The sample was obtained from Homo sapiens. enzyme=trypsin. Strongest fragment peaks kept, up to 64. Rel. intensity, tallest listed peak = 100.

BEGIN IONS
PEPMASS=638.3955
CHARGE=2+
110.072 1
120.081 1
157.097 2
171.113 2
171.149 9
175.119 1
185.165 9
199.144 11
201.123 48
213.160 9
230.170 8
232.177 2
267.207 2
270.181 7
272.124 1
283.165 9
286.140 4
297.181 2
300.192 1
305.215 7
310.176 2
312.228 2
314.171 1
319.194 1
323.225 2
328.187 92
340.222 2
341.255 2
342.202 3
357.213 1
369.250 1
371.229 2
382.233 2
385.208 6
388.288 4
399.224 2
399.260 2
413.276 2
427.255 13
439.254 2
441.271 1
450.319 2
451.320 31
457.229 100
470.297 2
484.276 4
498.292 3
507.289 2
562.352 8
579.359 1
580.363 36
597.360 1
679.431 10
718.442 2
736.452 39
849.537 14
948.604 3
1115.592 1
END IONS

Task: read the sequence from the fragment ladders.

The precursor appears at m/z 638.3955 with charge 2+; its neutral mass is 1274.776 Da.

Reading from the C-terminal end, the y series starts at water plus a proton (19.018):
y1 451.320: +432.302 = K(+304.21)
y2 580.363: +129.043 = E
y3 679.431: +99.068 = V
y4 736.452: +57.021 = G
y5 849.537: +113.085 = L/I
y6 948.604: +99.067 = V
From the last y ion to the whole peptide (MH+): 327.18 = an unread stretch

Beginning at a proton (1.007), read the b ions from the N-terminus:
b 328.187: +327.180 = an unread stretch
b 427.255: +99.068 = V
b 597.360: +170.105 = a gap consistent with A + V, or G + L/I
From the final b ion to the full peptide (MH+, water subtracted): 660.41 = an unread stretch

These steps get as far as [327.180 Da]VLGVEK(tmtpro), leaving the gaps open. L is written for L/I.

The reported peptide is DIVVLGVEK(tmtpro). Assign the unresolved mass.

The gap of 327.180 is DIV, calculated 327.179.
Total: 1274.777 Da calculated, 1274.776 Da from the precursor.

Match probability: 99%
Assignments:
157.097 internal GV
171.113 internal LG
171.149 internal VV-CO
185.165 internal IV-CO
199.144 internal VV
201.123 a2
213.160 internal IV
270.181 internal VLG
286.140 internal GVE
300.192 a3
305.215 tag ion
310.176 b3-H2O
312.228 internal IVV
328.187 b3
369.250 internal VVLG
399.224 internal LGVE
399.260 a4
427.255 b4
451.320 y1
562.352 y2-H2O
580.363 y2
597.360 b6
679.431 y3
718.442 y4-H2O
736.452 y4
849.537 y5
948.604 y6